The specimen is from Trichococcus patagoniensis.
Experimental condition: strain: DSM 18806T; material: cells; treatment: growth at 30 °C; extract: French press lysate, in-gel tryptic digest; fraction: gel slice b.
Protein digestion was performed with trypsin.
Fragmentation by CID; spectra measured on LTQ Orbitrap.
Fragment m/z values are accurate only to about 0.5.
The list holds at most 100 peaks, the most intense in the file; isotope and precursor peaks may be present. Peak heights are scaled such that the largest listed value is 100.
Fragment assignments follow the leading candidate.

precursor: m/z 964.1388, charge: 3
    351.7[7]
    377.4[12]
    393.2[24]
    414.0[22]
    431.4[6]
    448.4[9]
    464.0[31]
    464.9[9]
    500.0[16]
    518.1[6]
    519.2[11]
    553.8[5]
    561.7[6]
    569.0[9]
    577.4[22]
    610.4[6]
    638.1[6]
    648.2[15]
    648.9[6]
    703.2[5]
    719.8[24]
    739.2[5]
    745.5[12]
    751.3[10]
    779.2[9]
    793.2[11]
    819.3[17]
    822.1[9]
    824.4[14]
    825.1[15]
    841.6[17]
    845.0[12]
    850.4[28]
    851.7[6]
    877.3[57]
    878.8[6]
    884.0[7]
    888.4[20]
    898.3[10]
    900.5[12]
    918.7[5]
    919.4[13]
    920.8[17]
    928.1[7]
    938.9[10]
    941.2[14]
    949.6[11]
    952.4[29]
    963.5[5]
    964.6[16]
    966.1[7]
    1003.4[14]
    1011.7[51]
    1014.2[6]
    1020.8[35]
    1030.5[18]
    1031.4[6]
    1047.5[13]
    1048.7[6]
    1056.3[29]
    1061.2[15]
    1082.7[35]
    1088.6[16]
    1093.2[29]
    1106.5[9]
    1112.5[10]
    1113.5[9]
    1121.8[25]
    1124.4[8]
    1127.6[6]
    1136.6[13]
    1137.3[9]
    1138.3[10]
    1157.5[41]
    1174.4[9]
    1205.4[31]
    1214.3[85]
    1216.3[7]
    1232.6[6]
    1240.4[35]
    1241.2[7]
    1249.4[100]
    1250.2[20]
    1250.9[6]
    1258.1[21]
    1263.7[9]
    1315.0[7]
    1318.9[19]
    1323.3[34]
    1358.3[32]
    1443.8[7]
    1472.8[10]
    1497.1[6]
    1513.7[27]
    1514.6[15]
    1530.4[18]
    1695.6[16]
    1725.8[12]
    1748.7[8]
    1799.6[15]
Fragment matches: y3 at 393.2; y4 at 464.0; y5 at 577.4; y6 at 648.2; y7 at 779.2; y8 at 850.4; y11 at 1137.3; y24++ at 1263.7; b13++ at 719.8; b16++ at 877.3; b17++ at 928.1; b19++ at 1020.8; b20++ at 1056.3; b22++ at 1157.5; b23++ at 1214.3; b24++ at 1249.4; b25++ at 1323.3; b26++ at 1358.3; b20-H2O++ at 1047.5; y4 iso1 at 464.9
Best match: NLHLNIPIM[+15.9949]SASMDTVTDAAMAIAM[+15.9949]AR - 60%; or NLHLNIPIMSASM[+15.9949]DTVTDAAMAIAM[+15.9949]AR - 40%
The doubt is over which residue is modified.